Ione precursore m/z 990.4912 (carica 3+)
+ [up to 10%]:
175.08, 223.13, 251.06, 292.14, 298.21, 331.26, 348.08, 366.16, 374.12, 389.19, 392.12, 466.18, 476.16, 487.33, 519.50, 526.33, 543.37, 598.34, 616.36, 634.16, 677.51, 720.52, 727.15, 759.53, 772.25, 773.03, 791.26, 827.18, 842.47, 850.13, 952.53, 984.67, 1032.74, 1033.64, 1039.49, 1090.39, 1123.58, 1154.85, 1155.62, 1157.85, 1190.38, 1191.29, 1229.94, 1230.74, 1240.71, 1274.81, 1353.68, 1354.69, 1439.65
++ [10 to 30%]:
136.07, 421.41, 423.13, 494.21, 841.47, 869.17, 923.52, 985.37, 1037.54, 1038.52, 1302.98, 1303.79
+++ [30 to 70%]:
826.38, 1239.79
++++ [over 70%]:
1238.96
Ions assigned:
mz,ion
487.33,y4
616.36,y5
841.47,y7
421.41,y7²⁺
1037.54,y9
519.50,y9²⁺
1353.68,y12
677.51,y12²⁺
1032.74,y18²⁺
1090.39,y19²⁺
1154.85,y20²⁺
1190.38,y21²⁺
1238.96,y22²⁺
826.38,y22³⁺
1302.98,y24²⁺
869.17,y24³⁺
366.16,b3
423.13,b4
494.21,b5
348.08,b3-H2O
476.16,b5-H2O
175.08,a2
466.18,a5
923.52,y8-NH3 or y25³⁺
984.67,precursor-H2O³⁺
136.07,imm. Y
842.47,y7 M+1
1038.52,y9 M+1
1354.69,y12 M+1
Best candidate: N[+0.9840]SYGAPAEDIKQNQVSTQPVPQEPSRK - confident, 98%
Modifications: deamidation on N1
Chemical formula: C126H201N37O46
Explained intensity: 65%
Backbone bonds with an ion: 12 of 26
From protein: Catenin delta-2 (Ctnnd2, O35927)
Protein's organism: Mus musculus
Residues whose order the peaks leave open: N1-Y3, I10-V15, S16-Q18, P19-V20, P21-Q22, P24-K27

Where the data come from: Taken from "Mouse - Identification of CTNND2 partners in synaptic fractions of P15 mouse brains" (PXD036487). Biological source: Mus musculus. Protein digestion was performed with trypsin. These are HCD spectra acquired on Orbitrap Fusion. MS2 resolution: low (0.5 m/z tolerance).